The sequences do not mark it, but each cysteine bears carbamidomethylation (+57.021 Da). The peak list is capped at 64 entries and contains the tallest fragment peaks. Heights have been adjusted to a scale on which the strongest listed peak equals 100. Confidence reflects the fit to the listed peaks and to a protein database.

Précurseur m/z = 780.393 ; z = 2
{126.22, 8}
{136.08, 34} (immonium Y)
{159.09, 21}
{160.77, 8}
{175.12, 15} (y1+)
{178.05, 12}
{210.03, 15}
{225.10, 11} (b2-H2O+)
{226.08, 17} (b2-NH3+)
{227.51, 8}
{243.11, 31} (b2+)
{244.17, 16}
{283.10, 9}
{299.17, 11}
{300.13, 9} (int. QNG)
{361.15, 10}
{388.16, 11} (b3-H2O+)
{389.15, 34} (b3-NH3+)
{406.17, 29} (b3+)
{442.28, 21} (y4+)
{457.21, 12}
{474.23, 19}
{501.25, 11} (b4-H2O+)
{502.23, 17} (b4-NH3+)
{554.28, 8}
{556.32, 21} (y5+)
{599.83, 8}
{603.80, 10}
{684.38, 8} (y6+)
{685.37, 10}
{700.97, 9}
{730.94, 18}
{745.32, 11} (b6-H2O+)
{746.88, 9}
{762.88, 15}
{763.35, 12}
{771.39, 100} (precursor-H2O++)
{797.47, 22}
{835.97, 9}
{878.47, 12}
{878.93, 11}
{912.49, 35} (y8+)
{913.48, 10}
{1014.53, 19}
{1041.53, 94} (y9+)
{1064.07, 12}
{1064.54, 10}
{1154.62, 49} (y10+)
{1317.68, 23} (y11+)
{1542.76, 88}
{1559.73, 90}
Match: QNYIEDLQNGPIR
Confidence in the match: firm, 99%
Also possible: nothing close
Modifications: none
Formula: C67H106N20O23
Source protein: RNA/RNP complex-1-interacting phosphatase (DUSP11, O75319)
Position in protein: 193-205
Protein's organism: Homo sapiens
Measured neutral mass: 1558.771 Da

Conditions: Sample from Homo sapiens. The sample: strain: HEK293T; material: cell lysate immunoprecipitate; genotype: overexpression of tagged ZMYND8, ubiquitin and SPOP. Digestion: trypsin. Spectra were acquired on LTQ Orbitrap Elite. Note that fragments of known charge are reported as if singly charged.